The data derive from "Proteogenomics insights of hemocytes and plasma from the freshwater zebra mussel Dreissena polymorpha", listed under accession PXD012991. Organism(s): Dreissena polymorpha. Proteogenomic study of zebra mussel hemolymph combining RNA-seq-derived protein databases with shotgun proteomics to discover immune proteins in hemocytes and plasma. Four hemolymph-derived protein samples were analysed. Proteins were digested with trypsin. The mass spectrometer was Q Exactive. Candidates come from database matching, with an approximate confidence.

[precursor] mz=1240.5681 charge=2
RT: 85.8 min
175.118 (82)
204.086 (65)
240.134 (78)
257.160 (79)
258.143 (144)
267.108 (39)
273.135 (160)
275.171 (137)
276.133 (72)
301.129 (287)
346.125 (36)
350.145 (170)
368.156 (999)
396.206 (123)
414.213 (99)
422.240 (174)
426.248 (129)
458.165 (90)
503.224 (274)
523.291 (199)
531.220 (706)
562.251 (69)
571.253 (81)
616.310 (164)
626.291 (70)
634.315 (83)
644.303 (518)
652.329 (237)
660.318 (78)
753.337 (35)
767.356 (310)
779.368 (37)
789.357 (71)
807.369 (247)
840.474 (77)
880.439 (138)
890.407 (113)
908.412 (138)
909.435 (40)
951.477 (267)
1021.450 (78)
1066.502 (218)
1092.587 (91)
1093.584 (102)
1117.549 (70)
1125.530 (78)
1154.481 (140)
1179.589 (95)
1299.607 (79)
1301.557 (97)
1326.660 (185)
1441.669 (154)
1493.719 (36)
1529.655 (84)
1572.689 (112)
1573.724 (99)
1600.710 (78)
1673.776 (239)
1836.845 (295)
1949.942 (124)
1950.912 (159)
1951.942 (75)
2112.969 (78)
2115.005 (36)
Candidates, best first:
  TEHYLYTMDFLDAIDETFQK (almost certain)
Elemental formula: C113H162N24O37S | Monoisotopic mass: 2479.1253 Da | Explained intensity: 81% | Bonds covered: 17 of 19
Ions assigned:
175.118 (82) (?)
204.086 (65) (?)
240.134 (78) (?)
257.160 (79) (y2-H2O)
258.143 (144) (y2-NH3)
267.108 (39) (int EH)
273.135 (160) (int HY-CO)
275.171 (137) (y2)
276.133 (72) (int FQ)
301.129 (287) (int HY)
346.125 (36) (int DET)
350.145 (170) (b3-H2O)
368.156 (999) (b3)
396.206 (123) (?)
414.213 (99) (int HYL)
422.240 (174) (y3)
426.248 (129) (?)
458.165 (90) (?)
503.224 (274) (a4)
523.291 (199) (y4)
531.220 (706) (b4)
562.251 (69) (?)
571.253 (81) (?)
616.310 (164) (a5)
626.291 (70) (b5-H2O)
634.315 (83) (y5-H2O)
644.303 (518) (b5)
652.329 (237) (y5)
660.318 (78) (?)
753.337 (35) (?)
767.356 (310) (y6)
779.368 (37) (a6)
789.357 (71) (b6-H2O)
807.369 (247) (b6)
840.474 (77) (?)
880.439 (138) (y7)
890.407 (113) (b7-H2O)
908.412 (138) (b7)
909.435 (40) (?)
951.477 (267) (y8)
1021.450 (78) (b8-H2O)
1066.502 (218) (y9)
1092.587 (91) (?)
1093.584 (102) (?)
1117.549 (70) (?)
1125.530 (78) (y18 2+)
1154.481 (140) (b9)
1179.589 (95) (y10)
1299.607 (79) (?)
1301.557 (97) (b10)
1326.660 (185) (y11)
1441.669 (154) (y12)
1493.719 (36) (?)
1529.655 (84) (b12)
1572.689 (112) (?)
1573.724 (99) (?)
1600.710 (78) (b13)
1673.776 (239) (y14)
1836.845 (295) (y15)
1949.942 (124) (y16)
1950.912 (159) (?)
1951.942 (75) (?)
2112.969 (78) (y17)
2115.005 (36) (?)